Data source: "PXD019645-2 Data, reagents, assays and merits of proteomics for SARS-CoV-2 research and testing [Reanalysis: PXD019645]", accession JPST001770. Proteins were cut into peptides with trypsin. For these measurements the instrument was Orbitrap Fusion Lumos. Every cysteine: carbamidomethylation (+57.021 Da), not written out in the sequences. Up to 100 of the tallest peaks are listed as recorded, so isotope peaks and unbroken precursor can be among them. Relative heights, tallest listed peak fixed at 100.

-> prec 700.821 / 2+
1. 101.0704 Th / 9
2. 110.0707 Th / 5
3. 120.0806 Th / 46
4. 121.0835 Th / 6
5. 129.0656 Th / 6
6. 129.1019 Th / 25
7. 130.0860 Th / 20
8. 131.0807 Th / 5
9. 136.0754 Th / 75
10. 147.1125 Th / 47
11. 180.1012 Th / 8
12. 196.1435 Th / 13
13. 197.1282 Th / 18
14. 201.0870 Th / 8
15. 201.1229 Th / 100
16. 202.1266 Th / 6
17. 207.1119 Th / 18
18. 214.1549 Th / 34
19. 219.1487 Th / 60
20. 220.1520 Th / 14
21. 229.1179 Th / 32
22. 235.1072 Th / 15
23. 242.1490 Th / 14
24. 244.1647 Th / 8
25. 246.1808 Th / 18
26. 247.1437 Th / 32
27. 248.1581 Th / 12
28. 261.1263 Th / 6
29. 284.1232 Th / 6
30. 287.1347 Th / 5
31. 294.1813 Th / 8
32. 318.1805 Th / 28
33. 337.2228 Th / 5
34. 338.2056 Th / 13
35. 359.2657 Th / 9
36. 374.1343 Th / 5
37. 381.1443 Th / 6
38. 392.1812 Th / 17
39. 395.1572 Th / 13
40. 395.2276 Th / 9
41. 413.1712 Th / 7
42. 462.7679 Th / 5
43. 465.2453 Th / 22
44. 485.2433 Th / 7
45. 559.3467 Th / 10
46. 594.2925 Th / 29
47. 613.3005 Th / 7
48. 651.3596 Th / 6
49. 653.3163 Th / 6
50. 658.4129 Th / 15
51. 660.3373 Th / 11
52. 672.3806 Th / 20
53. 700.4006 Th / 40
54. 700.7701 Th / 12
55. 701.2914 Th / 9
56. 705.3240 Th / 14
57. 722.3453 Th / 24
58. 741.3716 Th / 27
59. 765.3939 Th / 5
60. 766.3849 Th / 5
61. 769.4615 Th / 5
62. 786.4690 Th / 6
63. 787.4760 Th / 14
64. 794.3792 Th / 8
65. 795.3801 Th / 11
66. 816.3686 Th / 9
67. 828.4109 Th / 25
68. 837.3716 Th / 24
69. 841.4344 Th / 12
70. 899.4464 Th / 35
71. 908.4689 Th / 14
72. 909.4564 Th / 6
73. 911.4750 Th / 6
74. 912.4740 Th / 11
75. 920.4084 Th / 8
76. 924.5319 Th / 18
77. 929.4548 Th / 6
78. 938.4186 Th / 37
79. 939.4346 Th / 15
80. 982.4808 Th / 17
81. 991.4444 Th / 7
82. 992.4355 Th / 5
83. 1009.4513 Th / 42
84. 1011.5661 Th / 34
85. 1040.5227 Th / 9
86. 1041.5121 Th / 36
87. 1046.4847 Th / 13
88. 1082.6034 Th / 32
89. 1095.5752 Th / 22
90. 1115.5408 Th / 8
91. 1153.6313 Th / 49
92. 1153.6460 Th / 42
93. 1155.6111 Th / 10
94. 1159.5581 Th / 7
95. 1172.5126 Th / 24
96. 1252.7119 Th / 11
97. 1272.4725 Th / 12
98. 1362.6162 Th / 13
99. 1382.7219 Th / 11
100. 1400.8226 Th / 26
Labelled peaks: 147.1125 is y1 | 294.1813 is y2 | 465.2453 is y4 | 594.2925 is y5 | 722.3453 is y6 | 837.3716 is y7 | 938.4186 is y8 | 1009.4513 is y9 | 1172.5126 is y10 | 229.1179 is b2 | 392.1812 is b3 | 129.1019 is y1-H2O | 130.0860 is y1-NH3 | 705.3240 is y6-NH3 | 920.4084 is y8-H2O | 991.4444 is y9-H2O | 992.4355 is y9-NH3 | 201.1229 is a2 | 101.0704 is imm Q | 120.0806 is imm F | 136.0754 is imm Y | 121.0835 is imm F 13C | 202.1266 is a2 13C
Best match: DIYATDQEGNFK
Confidence: secure
Other candidates: -
Modified residues: none
Formula: C61H89N15O23
Calculated mass: 1399.6256 Da
Matched intensity: 36%
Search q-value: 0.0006
Observed mass: 1399.627 Da